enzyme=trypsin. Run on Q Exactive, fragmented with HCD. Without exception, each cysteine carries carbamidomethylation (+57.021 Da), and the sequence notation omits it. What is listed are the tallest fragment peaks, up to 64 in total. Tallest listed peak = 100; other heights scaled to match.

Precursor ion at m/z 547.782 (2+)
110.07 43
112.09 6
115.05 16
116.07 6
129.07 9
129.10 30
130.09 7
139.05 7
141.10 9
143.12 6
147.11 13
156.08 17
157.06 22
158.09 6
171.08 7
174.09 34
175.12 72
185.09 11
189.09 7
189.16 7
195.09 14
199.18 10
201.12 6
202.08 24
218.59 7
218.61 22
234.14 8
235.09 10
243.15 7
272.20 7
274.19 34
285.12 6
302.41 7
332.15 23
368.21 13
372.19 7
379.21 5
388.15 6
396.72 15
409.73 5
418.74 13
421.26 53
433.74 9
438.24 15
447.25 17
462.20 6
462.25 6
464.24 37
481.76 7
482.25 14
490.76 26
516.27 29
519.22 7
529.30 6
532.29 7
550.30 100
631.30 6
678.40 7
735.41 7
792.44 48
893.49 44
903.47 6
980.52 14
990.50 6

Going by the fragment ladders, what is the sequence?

Neutral mass 1093.549 Da (precursor m/z 547.782, 2+).

y fragments, read from the C-terminus, starting with one water and one proton (19.018):
y1 175.12: +156.10 = R
y2 274.19: +99.07 = V
y3 421.26: +147.07 = F
y4 550.30: +129.04 = E
y? 792.44: +242.14 = possibly E + L/I, or K + N
y? 893.49: +101.05 = T
y? 980.52: +87.03 = S
Mass difference, last y ion to MH+: 114.04 = N

So far the sequence reads NST[242.14]EFVR, with masses in place of the unread parts.

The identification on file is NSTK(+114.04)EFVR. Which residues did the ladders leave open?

Gap 242.14 -> K(+114.04) (242.138)
Calculated mass 1093.552 Da; observed 1093.549 Da.

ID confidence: secure
Assignments:
imm. R-17 112.09
y1-17 158.09
internal ST-18 171.08
a2 174.09
y1 175.12
internal ST 189.09
b2 202.08
y2 274.19
b3-18 285.12
internal K(+114.04)E 372.19
y5^2 396.72
y3 421.26
y6-18^2 438.24
y6^2 447.25
y7-18^2 481.76
y7-17^2 482.25
y7^2 490.76
y4-18 532.29
y4 550.30
y5 792.44
y6 893.49
y7 980.52